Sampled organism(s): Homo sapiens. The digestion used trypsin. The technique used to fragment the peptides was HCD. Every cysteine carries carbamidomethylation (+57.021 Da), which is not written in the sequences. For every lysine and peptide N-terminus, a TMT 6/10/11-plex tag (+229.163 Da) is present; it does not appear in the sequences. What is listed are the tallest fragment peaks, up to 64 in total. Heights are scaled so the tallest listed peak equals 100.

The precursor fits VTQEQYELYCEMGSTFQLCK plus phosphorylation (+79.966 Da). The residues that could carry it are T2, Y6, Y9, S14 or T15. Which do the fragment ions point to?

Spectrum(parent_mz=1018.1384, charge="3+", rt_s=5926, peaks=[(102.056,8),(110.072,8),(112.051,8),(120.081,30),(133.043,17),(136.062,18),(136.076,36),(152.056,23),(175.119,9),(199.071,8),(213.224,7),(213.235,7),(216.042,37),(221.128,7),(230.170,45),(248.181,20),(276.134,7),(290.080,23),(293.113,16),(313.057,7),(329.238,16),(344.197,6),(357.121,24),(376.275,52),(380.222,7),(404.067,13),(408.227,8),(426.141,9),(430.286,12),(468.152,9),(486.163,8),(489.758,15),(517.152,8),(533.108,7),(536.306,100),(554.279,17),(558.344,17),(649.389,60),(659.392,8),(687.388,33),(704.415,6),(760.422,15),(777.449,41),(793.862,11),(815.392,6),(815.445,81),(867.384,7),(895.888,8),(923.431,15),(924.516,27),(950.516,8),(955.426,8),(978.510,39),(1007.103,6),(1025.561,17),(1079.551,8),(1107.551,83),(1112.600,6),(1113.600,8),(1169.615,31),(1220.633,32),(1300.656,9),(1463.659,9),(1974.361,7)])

Modification at Y9 explains b6 at 978.510, b7 at 1107.551 and b8 at 1220.633; modification at Y6 does not. Checked against y8 at 1169.615, y9 at 1300.656 and b9 at 1463.659: Y9 fits, no fit for S14. Agreement with y6 at 1025.561, y8 at 1169.615 and b9 at 1463.659 is found for Y9 but not for T15. So it is Y9: VTQEQYELY[Phospho]CEMGSTFQLCK.

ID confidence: 99%
Fragment annotation: 102.056 [Imm-E]; 120.081 [Imm-F]; 133.043 [Imm-C(cam)]; 136.076 [Imm-Y]; 216.042 [Imm-Y(ph)]; 230.170 [whole tag]; 276.134 [int FQ]; 290.080 [int CE]; 293.113 [int YE]; 329.238 [b1]; 357.121 [int LY[Phospho]]; 376.275 [y1]; 404.067 [int Y[Phospho]C]; 430.286 [b2]; 468.152 [int ELY[Phospho]-18]; 486.163 [int ELY[Phospho]]; 517.152 [int LY[Phospho]C]; 533.108 [int Y[Phospho]CE]; 536.306 [y2]; 558.344 [b3]; 649.389 [y3]; 659.392 [a4]; 687.388 [b4]; 760.422 [y4-17]; 777.449 [y4]; 815.445 [b5]; 924.516 [y5]; 950.516 [a6]; 978.510 [b6]; 1025.561 [y6]; 1079.551 [a7]; 1107.551 [b7]; 1112.600 [y7]; 1113.600 [y7 M+1]; 1169.615 [y8]; 1220.633 [b8]; 1300.656 [y9]; 1463.659 [b9]